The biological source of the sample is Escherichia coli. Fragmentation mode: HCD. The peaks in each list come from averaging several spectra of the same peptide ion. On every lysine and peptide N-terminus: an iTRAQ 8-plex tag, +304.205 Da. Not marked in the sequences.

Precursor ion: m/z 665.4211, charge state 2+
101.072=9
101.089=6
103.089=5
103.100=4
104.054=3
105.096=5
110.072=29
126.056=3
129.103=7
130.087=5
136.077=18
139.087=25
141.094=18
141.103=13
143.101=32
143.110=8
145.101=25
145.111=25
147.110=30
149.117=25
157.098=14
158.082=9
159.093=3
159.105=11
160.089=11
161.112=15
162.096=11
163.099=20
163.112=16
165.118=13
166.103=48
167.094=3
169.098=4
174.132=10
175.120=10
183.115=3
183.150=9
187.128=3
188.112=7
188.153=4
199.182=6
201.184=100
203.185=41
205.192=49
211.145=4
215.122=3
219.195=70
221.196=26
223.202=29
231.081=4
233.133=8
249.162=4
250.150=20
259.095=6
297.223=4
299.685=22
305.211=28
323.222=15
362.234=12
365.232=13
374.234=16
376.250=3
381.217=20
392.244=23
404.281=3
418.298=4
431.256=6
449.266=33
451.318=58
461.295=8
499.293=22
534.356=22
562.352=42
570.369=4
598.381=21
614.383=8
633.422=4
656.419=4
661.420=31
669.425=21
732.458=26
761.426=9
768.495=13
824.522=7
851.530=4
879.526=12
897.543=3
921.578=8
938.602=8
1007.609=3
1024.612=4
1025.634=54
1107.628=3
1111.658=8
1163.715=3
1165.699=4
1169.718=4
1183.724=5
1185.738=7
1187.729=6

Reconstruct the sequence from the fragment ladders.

The precursor ion at m/z 665.4211 carries charge 2+, so its neutral mass is 1328.828 Da.

y series read C-terminus first; origin at water plus a proton (19.018):
y1 451.318: +432.300 = K(+304.21)
y2 598.381: +147.063 = F
y3 669.425: +71.044 = A
y4 768.495: +99.070 = V
y6 938.602: +170.107 = tentatively A + V, or G + L/I, order unknown
Interval from the last y ion to the full peptide (MH+): 391.23 = S with the terminal +304.21

b fragments, read from the N-terminus, starting with one proton (1.007):
b1 392.244: +391.237 = S with the terminal +304.21
b2 449.266: +57.022 = G
b3 562.352: +113.086 = L/I
b4 661.420: +99.068 = V
b5 732.458: +71.038 = A
b6 879.526: +147.068 = F
Going from the last b ion to the whole peptide (MH+ minus water): 432.30 = K(+304.21)

The assignment is SGIVAFK, and calculation gives its mass as 1328.828 Da. Note that the steps do not separate L from I.

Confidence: firm
Assigned peaks: 305.211: tag ion; 392.244: b1+; 431.256: b2-H2O+; 449.266: b2+; 451.318: y1+; 461.295: y6-NH3++; 534.356: a3+; 562.352: b3+; 598.381: y2+; 633.422: a4+; 656.419: p-H2O++; 661.420: b4+; 669.425: y3+; 732.458: b5+; 768.495: y4+; 851.530: a6+; 879.526: b6+; 921.578: y6-NH3+; 938.602: y6+